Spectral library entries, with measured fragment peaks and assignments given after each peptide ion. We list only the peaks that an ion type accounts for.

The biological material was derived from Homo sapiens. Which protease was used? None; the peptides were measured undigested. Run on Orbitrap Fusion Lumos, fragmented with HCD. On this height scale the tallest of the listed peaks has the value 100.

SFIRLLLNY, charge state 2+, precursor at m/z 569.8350
120.081[25] <Imm-F>
136.076[73] <Imm-Y>
182.081[52] <y1>
199.180[6] <int(LL-CO)>
200.139[4] <int(LN-CO)>
207.113[54] <a2>
227.175[8] <int(LL)>
228.135[19] <int(LN)>
235.108[11] <b2>
278.114[4] <y2-H2O>
279.098[24] <y2-NH3>
296.124[30] <y2>
341.219[4] <int(LLN)>
392.185[5] <y3-NH3>
504.293[18] <b4>
589.381[4] <a5>
617.377[21] <b5>
702.466[20] <a6>
713.434[4] <b6-NH3>
730.461[92] <b6>
774.454[4] <y6-NH3>
791.479[13] <y6>
815.550[36] <a7>
843.545[100] <b7>
887.533[17] <y7-NH3>
904.559[32] <y7>
929.595[9] <a8>
940.559[5] <b8-NH3>
957.588[74] <b8>
How sure: almost certain

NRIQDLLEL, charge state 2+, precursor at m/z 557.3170
132.102[21] <y1>
201.123[7] <int(DL-CO)>
229.118[6] <int(DL)>
243.134[73] <y2-H2O>
261.145[9] <y2>
271.151[4] <b2>
314.164[7] <b5 2+>
357.176[3] <int(IQD)>
370.706[5] <b6 2+>
374.227[4] <y3>
512.295[7] <b4>
610.294[3] <b5-NH3>
627.321[63] <b5>
723.382[5] <b6-NH3>
740.405[100] <b6>
825.494[22] <a7>
853.489[87] <b7>
954.540[9] <a8>
965.505[3] <b8-NH3>
982.531[44] <b8>
How sure: almost certain

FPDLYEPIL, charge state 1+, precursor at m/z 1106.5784
120.081[24] <Imm-F>
136.076[12] <Imm-Y>
217.134[14] <a2>
245.128[17] <b2>
245.185[23] <y2>
326.171[100] <int(PDL)>
342.238[42] <y3>
360.155[77] <b3>
445.245[52] <a4>
473.238[45] <b4>
489.236[57] <int(PDLY)>
608.309[64] <a5>
618.276[52] <int(PDLYE)>
636.301[26] <b5>
737.350[30] <a6>
765.345[41] <b6>
How sure: almost certain